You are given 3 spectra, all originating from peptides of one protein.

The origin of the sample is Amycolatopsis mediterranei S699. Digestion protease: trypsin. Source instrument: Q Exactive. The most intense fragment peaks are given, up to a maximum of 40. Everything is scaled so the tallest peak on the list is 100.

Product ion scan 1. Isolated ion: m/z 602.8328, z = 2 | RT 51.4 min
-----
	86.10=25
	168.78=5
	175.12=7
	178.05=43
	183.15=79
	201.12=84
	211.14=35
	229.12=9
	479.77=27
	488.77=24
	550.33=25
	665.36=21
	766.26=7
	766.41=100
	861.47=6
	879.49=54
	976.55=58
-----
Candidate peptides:
1. DLPLTDLVYR: 0.99
Fragment ions:
-----
	86.10=25 (immonium L/I)
	168.78=5 (?)
	175.12=7 (y1)
	178.05=43 (?)
	183.15=79 (int LP-CO)
	201.12=84 (a2)
	211.14=35 (int LP)
	229.12=9 (b2)
	479.77=27 (y8-H2O 2+)
	488.77=24 (y8 2+)
	550.33=25 (y4)
	665.36=21 (y5)
	766.26=7 (?)
	766.41=100 (y6)
	861.47=6 (y7-H2O)
	879.49=54 (y7)
	976.55=58 (y8)
-----

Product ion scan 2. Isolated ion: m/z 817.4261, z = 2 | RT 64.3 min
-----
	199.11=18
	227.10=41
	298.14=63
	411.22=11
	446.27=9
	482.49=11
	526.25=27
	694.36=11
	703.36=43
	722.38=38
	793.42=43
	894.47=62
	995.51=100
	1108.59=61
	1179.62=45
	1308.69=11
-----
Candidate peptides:
1. LDPEALTTAFEAVTR: 0.99
Fragment ions:
-----
	199.11=18 (int PE-CO)
	227.10=41 (int PE)
	298.14=63 (int PEA)
	411.22=11 (int PEAL)
	446.27=9 (y4)
	482.49=11 (?)
	526.25=27 (b5)
	694.36=11 (y13-H2O 2+)
	703.36=43 (y13 2+)
	722.38=38 (y6)
	793.42=43 (y7)
	894.47=62 (y8)
	995.51=100 (y9)
	1108.59=61 (y10)
	1179.62=45 (y11)
	1308.69=11 (y12)
-----

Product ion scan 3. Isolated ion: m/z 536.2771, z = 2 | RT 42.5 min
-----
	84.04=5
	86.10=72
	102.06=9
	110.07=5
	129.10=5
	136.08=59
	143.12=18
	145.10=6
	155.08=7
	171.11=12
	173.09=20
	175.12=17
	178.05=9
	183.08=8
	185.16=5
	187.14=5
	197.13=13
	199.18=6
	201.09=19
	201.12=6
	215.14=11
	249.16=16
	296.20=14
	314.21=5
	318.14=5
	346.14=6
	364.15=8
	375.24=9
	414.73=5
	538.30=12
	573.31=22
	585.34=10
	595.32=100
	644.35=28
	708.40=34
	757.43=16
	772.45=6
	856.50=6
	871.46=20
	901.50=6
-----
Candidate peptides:
1. EAYIGYTVR: 0.99
Fragment ions:
-----
	84.04=5 (immonium E-H2O)
	86.10=72 (immonium L/I)
	102.06=9 (a1)
	110.07=5 (?)
	129.10=5 (?)
	136.08=59 (immonium Y)
	143.12=18 (int IG-CO)
	145.10=6 (?)
	155.08=7 (?)
	171.11=12 (int IG)
	173.09=20 (a2)
	175.12=17 (y1)
	178.05=9 (?)
	183.08=8 (b2-H2O)
	185.16=5 (?)
	187.14=5 (?)
	197.13=13 (?)
	199.18=6 (?)
	201.09=19 (b2)
	201.12=6 (int TV)
	215.14=11 (?)
	249.16=16 (?)
	296.20=14 (?)
	314.21=5 (?)
	318.14=5 (?)
	346.14=6 (b3-H2O)
	364.15=8 (b3)
	375.24=9 (y3)
	414.73=5 (?)
	538.30=12 (y4)
	573.31=22 (?)
	585.34=10 (?)
	595.32=100 (y5)
	644.35=28 (?)
	708.40=34 (y6)
	757.43=16 (?)
	772.45=6 (?)
	856.50=6 (?)
	871.46=20 (y7)
	901.50=6 (?)
-----
Another precursor seems to contribute: LTVLAGAAGAAR, charge 2, m/z 535.82; its peaks: b2 215.14, b3 314.21, y7 573.31, y8 644.35, y9 757.43, y10 856.50

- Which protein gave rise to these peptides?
  Phthiocerol/phthiodiolone dimycocerosyl transferase (RAM_03305, A0A9R0NR74).

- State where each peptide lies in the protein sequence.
  EAYIGYTVR (21-29), LDPEALTTAFEAVTR (34-48), DLPLTDLVYR (234-243).

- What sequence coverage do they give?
  Coverage by residue: 34 of 403 (8%).